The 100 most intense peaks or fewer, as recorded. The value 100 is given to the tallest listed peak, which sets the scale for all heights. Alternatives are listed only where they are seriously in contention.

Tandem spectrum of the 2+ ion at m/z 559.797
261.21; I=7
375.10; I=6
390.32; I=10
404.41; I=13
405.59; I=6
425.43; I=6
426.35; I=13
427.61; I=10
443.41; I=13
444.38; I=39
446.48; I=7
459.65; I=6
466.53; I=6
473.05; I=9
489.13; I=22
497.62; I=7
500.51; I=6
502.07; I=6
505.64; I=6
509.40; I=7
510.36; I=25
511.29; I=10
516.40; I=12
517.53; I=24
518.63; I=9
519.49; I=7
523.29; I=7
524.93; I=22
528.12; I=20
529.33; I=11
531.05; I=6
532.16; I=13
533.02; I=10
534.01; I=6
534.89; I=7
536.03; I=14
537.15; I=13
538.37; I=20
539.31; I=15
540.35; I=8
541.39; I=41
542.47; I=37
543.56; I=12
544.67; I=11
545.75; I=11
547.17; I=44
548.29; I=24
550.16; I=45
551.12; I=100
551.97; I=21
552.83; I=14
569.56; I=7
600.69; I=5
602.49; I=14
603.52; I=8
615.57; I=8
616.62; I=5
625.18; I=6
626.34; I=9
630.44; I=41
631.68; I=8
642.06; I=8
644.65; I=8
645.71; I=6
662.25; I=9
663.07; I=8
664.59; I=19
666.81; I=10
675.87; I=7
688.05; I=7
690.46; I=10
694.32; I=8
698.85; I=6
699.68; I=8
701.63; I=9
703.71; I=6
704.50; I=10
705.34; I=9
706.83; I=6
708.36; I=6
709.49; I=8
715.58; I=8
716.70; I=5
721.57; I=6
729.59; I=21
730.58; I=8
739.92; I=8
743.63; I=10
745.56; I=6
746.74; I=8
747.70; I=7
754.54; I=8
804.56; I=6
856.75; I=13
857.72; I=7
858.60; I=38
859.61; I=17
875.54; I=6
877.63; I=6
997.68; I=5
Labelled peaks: y3 = 404.41; y4 = 517.53; y5 = 630.44; y6 = 729.59; y7 = 858.60; b2 = 261.21; b3 = 390.32; b5 = 602.49; b6 = 715.58; parent-H2O^2+ = 551.12; y4 M+1 = 518.63; y6 M+1 = 730.58; y7 M+1 = 859.61
Peptide candidates: {"M[Oxidation]IEVILNDR": "95%"}
Molecular formula: C47H83N13O16S
Matched intensity: 24%
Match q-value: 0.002
Protein: Ubiquitin-like domain-containing protein (SELMODRAFT_230773, D8R5K5)
Protein positions: 1-9
Organism: Selaginella moellendorffii
Precursor neutral mass: 1117.579 Da
Order not fixed by the main ion series: M1-I2, N7-R9

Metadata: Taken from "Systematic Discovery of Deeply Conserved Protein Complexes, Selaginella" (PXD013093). Derived from Selaginella moellendorffii. Recorded for this sample: run type: fraction series; material: green tissue; extract: native protein extract, size exclusion chromatography; fraction: SEC fraction 04. Protein cleavage by trypsin. The instrument was Orbitrap Fusion Lumos. Expect fragment mass errors of up to 0.5 m/z.